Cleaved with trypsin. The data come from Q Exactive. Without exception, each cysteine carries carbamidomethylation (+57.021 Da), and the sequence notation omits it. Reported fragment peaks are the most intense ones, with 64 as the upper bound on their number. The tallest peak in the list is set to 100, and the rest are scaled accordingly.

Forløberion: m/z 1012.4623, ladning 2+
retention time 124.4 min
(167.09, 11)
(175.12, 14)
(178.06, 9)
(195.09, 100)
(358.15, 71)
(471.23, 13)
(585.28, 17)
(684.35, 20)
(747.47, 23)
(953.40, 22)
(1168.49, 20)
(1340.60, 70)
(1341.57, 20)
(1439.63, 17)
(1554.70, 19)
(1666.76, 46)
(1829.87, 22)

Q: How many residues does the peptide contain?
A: Peptide length = 17 residues.

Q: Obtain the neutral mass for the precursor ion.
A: The expression (m/z − 1.00728) × 2 evaluates to 2022.910 Da.

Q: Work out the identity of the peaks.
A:
y1 +R 175.12
y7 953.40
y9 +NT 1168.49
y11 +TA 1340.60
y12 +V 1439.63
y14 +LN 1666.76
y15 +Y 1829.87
b2 +GH 195.09
b3 +Y 358.15
b4 +L 471.23
b5 +N 585.28
b6 +V 684.35
a2 167.09

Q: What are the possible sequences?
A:
- GHYLNVTANTPEEMYER (0.99)

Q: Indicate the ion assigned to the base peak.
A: The peak at m/z 195.09 is assigned to b2, which represents the first 2 residues (GH), charge 1+.

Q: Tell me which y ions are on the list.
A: y1, y7, y9, y11, y12, y14 and y15.

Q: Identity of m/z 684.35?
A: What appears at m/z 684.35 is b6, namely the first 6 residues (GHYLNV), charge 1+.

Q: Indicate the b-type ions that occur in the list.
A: b2, b3, b4, b5 and b6.